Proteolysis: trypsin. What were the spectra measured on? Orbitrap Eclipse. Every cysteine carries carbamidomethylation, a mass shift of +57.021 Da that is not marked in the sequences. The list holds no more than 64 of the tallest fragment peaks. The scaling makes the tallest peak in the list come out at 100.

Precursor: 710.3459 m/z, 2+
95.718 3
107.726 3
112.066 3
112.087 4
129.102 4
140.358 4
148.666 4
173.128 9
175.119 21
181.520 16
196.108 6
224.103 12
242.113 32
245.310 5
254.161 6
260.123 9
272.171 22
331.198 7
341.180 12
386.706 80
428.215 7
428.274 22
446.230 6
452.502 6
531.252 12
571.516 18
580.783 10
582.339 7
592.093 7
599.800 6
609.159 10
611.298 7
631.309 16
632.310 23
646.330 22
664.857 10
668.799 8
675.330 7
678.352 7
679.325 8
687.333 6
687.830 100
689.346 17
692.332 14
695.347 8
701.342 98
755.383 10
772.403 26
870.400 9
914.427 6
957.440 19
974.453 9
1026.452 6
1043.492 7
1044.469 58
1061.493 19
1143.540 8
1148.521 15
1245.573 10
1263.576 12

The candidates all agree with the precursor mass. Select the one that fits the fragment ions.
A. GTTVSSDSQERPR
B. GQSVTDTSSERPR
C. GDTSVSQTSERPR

Choice A, GTTVSSDSQERPR. Totals of matched b and y ions: 14 for A, 5 for B and 5 for C.

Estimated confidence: 99%
Annotated peaks: 175.119 (y1); 272.171 (y2); 428.274 (y3); 772.403 (y6); 386.706 (y6++); 974.453 (y8); 1061.493 (y9); 531.252 (y9++); 580.783 (y10++); 631.309 (y11++); 260.123 (b3); 446.230 (b5); 1148.521 (b11); 1245.573 (b12); 254.161 (y2-H2O); 755.383 (y6-NH3); 870.400 (y7-NH3); 957.440 (y8-NH3); 1043.492 (y9-H2O); 1044.469 (y9-NH3); 1143.540 (y10-NH3); 242.113 (b3-H2O); 341.180 (b4-H2O); 428.215 (b5-H2O); 701.342 (prec-H2O++); 112.087 (imm R-NH3)